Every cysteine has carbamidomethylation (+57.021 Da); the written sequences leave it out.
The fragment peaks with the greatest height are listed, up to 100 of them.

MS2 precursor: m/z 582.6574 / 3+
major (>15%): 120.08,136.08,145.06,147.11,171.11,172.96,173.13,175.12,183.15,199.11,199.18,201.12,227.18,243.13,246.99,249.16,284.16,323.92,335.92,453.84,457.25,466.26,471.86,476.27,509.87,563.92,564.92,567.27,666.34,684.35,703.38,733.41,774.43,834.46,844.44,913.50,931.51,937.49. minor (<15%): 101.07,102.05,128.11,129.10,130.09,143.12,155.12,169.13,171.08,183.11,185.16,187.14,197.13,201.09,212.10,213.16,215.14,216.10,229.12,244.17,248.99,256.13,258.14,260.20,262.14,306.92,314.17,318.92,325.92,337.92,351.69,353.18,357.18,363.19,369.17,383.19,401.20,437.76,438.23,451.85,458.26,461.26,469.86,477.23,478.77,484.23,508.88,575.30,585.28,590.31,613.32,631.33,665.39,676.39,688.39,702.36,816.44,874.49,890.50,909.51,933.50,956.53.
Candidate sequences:
- VTTSLEALPTGTVLTDK (confidence 99%)
Mods: none; Formula: C76H132N18O28; Calculated monoisotopic mass: 1744.9458 Da; Precursor error: +2.6 ppm; Explained intensity: 42%; Bonds covered: 11 of 16; Source protein: Serine/threonine-protein kinase VRK3 (VRK3, Q8IV63); Neutral mass: 1744.950 Da; Residues whose order the peaks leave open: V1-T2, T3-E6, T12-V13
Explained peaks:
| m/z | ion |
|---|---|
| 102.05 | imm. E |
| 129.10 | y1-H2O |
| 130.09 | y1-NH3 |
| 147.11 | y1 |
| 173.13 | a2 |
| 183.11 | b2-H2O |
| 201.12 | b2 |
| 256.13 | int(PTG) |
| 258.14 | int(GTV) |
| 262.14 | y2 |
| 284.16 | b3-H2O |
| 314.17 | int(LEA) |
| 357.18 | int(PTGT) |
| 363.19 | y3 |
| 401.20 | int(SLEA) |
| 457.25 | y9-H2O 2+ |
| 458.26 | y4-H2O |
| 466.26 | y9 2+ |
| 476.27 | y4 |
| 613.32 | b6-H2O |
| 631.33 | b6 |
| 676.39 | y6 |
| 684.35 | b7-H2O |
| 702.36 | b7 |
| 733.41 | y7 |
| 816.44 | y8-H2O |
| 834.46 | y8 |
| 913.50 | y9-H2O |
| 931.51 | y9 |

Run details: The sample material stems from Homo sapiens. Sample details: material: colorectal tissue, microdissected cells (FFPE); clinical group: adenoma. Enzyme: trypsin. The method of fragmentation was HCD.